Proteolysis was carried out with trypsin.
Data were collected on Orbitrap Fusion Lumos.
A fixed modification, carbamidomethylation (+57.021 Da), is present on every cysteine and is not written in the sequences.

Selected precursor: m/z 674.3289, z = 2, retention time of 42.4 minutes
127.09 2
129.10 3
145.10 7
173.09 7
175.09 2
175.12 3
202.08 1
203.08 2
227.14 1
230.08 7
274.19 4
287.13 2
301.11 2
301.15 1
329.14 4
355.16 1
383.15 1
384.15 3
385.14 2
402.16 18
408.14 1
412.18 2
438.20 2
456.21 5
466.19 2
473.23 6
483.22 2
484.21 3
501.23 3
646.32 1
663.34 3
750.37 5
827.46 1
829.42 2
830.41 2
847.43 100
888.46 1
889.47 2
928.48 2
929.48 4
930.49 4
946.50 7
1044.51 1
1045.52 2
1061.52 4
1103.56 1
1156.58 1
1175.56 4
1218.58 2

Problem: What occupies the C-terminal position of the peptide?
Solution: R = arginine.

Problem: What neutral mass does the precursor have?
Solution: First m/z − 1.00728, then × 2: 1346.643 Da.

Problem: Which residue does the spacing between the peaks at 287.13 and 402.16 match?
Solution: A residue mass of 115.03, that of aspartate (D), matches the observed gap of 115.03.

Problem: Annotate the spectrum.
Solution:
- 175.12: y1
- 274.19: y2
- 663.34: y5
- 750.37: y6
- 847.43: y7
- 946.50: y8
- 1061.52: y9
- 1175.56: y10
- 173.09: b2
- 287.13: b3
- 402.16: b4
- 501.23: b5
- 646.32: y5-NH3
- 829.42: y7-H2O
- 830.41: y7-NH3
- 928.48: y8-H2O
- 384.15: b4-H2O
- 385.14: b4-NH3
- 483.22: b5-H2O
- 484.21: b5-NH3
- 145.10: a2
- 473.23: a5
- 202.08: int. ND-CO
- 230.08: int. ND
- 301.11: int. AND
- 329.14: int. NDV

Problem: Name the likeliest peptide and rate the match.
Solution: TANDVPSPYEVR
Match probability: 99%

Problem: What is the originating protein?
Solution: Protein disulfide-isomerase A3 (PDIA3, P30101), residues 437 to 448.

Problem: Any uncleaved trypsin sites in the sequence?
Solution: Count: 0.

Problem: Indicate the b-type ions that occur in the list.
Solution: b2, b3, b4 and b5.

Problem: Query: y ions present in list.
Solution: y1, y2, y5, y6, y7, y8, y9 and y10.